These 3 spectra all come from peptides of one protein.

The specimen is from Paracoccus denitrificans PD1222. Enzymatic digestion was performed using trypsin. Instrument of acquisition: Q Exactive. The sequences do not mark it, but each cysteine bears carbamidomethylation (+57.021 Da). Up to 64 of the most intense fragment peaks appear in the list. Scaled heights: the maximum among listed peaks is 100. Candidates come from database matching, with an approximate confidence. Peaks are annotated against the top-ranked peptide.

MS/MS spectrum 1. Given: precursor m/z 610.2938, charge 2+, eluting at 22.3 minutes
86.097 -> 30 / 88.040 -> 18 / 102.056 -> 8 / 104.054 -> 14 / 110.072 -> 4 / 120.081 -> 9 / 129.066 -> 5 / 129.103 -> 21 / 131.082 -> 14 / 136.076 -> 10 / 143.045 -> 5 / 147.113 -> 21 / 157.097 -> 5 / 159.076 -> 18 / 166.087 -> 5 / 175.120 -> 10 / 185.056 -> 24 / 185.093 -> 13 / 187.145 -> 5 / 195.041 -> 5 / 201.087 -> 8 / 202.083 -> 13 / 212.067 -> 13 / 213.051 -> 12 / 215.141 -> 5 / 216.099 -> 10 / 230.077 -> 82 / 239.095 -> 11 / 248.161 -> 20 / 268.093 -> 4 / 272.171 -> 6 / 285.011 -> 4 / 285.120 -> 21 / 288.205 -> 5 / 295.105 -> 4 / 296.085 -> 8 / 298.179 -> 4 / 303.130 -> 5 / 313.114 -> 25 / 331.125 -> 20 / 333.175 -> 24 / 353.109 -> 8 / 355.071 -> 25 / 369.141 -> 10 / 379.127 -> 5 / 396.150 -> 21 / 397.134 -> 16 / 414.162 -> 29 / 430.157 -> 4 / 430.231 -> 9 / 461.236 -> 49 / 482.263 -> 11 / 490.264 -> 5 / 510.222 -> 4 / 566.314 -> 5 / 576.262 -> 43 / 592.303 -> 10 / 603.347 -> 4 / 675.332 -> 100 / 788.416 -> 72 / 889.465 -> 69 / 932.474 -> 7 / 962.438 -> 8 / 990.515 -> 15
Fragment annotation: 86.097 L/I immonium; 88.040 a1; 102.056 E immonium; 129.066 internal GA; 129.103 y1-H2O; 147.113 y1; 187.145 internal TI-CO; 202.083 a2; 212.067 b2-H2O; 213.051 b2-NH3; 215.141 internal TI; 216.099 internal NT; 230.077 b2; 303.130 a3; 313.114 b3-H2O; 331.125 b3; 333.175 y3; 414.162 b4-H2O; 430.231 internal NTTI; 461.236 y5; 576.262 y6; 675.332 y7; 788.416 y8; 889.465 y9; 990.515 y10
What it could be:
- DNTTIVDGAGEK (99%)

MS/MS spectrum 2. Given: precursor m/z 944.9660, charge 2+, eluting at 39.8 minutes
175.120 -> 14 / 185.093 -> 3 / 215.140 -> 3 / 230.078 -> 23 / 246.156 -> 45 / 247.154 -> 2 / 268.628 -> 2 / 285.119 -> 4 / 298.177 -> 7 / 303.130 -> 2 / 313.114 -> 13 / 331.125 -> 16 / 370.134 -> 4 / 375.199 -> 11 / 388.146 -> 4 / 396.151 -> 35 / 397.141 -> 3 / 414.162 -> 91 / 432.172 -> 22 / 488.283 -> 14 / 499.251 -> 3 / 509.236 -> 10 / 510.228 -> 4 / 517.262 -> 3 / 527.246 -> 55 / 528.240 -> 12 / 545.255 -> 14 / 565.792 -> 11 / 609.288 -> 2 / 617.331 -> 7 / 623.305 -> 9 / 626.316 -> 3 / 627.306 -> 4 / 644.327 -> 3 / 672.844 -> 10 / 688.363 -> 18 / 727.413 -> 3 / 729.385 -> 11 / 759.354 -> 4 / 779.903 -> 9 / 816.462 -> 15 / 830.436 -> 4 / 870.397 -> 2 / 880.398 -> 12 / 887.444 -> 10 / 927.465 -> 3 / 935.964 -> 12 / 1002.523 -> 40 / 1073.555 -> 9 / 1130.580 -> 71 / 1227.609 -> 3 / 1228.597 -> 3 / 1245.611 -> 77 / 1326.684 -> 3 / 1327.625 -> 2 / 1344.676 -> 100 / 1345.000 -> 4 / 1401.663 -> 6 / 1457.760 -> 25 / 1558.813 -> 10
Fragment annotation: 175.120 y1; 215.140 internal TI; 230.078 b2; 246.156 y2; 303.130 a3; 313.114 b3-H2O; 331.125 b3; 375.199 y3; 414.162 b4-H2O; 432.172 b4; 488.283 y4; 517.262 a5; 527.246 b5-H2O; 528.240 b5-NH3; 545.255 b5; 565.792 y11^2; 617.331 y5; 623.305 y12^2; 626.316 b6-H2O; 627.306 b6-NH3; 644.327 b6; 672.844 y13^2; 688.363 y6; 729.385 y14^2; 759.354 b7; 779.903 y15^2; 816.462 y7; 830.436 y16^2; 870.397 b9-NH3; 887.444 y17^2; 935.964 precursor-H2O^2; 1002.523 y9; 1073.555 y10; 1130.580 y11; 1227.609 y12-H2O; 1228.597 y12-NH3; 1245.611 y12; 1326.684 y13-H2O; 1344.676 y13; 1401.663 b14; 1457.760 y14; 1558.813 y15
What it could be:
- DNTTIVDGAGEKAEIEAR (99%)

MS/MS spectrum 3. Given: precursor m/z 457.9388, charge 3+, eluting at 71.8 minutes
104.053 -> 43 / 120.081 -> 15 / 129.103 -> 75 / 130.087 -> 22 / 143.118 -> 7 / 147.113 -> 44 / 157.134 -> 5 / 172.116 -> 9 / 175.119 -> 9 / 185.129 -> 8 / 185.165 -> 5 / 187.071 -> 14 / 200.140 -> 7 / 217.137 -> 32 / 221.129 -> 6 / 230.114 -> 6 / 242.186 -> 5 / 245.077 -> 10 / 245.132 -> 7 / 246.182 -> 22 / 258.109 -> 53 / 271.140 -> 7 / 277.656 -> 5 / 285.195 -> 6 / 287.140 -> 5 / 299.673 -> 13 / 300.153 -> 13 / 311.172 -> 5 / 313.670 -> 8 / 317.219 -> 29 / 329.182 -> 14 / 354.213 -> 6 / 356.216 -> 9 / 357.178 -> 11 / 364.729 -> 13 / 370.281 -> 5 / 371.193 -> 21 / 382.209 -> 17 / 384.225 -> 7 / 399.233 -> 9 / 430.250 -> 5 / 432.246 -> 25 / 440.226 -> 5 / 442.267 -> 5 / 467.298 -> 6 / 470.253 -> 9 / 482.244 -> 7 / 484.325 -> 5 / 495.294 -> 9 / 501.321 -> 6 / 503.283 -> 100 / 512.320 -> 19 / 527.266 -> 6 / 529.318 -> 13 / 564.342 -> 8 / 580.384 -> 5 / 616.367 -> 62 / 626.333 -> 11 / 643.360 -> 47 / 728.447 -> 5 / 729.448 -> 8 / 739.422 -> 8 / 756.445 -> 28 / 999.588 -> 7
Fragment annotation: 104.053 M immonium; 129.103 y1-H2O; 130.087 y1-NH3; 147.113 y1; 157.134 internal LA-CO; 185.129 internal LA; 187.071 internal AD; 217.137 a2; 242.186 internal LK; 245.132 b2; 246.182 y2; 258.109 internal ADA; 271.140 internal GVN; 285.195 internal KGV; 313.670 b6-NH3^2; 317.219 y3; 357.178 internal ADAV; 371.193 internal LADA; 384.225 internal GVNI; 399.233 internal KGVN; 430.250 b4; 432.246 y4; 501.321 a5; 503.283 y5; 529.318 b5; 564.342 y11^2; 616.367 y6; 626.333 b6-NH3; 643.360 b6; 728.447 a7; 729.448 y7; 739.422 b7-NH3; 756.445 b7; 999.588 y10
What it could be:
- MLKGVNILADAVK (99%)

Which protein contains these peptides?
Chaperonin GroEL (groEL1, A1B877).

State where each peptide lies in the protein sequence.
MLKGVNILADAVK (16-28), DNTTIVDGAGEK (328-339), DNTTIVDGAGEKAEIEAR (328-345).

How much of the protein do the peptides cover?
6%, that is 31 of 545 residues.